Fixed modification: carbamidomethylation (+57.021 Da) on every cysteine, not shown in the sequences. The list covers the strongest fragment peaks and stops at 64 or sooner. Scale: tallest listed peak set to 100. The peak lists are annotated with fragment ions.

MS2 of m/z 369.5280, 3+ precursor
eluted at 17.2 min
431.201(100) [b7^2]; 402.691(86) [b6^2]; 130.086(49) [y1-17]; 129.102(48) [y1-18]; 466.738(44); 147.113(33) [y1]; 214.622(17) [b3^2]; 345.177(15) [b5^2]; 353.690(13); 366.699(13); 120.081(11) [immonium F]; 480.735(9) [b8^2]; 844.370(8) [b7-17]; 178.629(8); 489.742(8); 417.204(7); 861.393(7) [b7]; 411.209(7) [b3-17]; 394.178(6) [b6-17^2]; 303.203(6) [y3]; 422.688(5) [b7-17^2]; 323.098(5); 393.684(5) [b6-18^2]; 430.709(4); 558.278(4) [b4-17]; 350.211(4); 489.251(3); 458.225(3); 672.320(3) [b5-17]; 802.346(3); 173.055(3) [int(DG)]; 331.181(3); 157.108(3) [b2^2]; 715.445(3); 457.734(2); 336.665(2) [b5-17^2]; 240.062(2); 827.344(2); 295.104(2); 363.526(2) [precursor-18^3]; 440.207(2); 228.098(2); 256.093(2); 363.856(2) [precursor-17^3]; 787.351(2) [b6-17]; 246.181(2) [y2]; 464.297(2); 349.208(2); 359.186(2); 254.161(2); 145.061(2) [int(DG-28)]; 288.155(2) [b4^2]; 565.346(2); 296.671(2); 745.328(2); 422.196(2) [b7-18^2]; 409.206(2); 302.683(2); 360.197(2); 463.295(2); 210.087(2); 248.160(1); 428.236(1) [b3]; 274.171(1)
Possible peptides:
1) RRDFNDGVK, 0.99
Modified residues: none
Precursor error: -0.6 ppm
Intensity explained: 73%
Protein match: PC4 and SFRS1-interacting protein isoform X1 (LOC113504271, A0A7E5WNH3)
Residues: 71-79
Order taken from the database: none

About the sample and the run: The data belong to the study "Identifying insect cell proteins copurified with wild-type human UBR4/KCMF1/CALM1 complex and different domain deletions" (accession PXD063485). In terms of species, the sample is from Trichoplusia ni. The sample: strain: High Five cells; material: purified recombinant human UBR4/KCMF1/CALM1 complex with copurified insect proteins; extract: HisTrap affinity and size-exclusion purification. Cleavage enzyme: trypsin. Fragmentation by HCD; spectra measured on Orbitrap Exploris 480.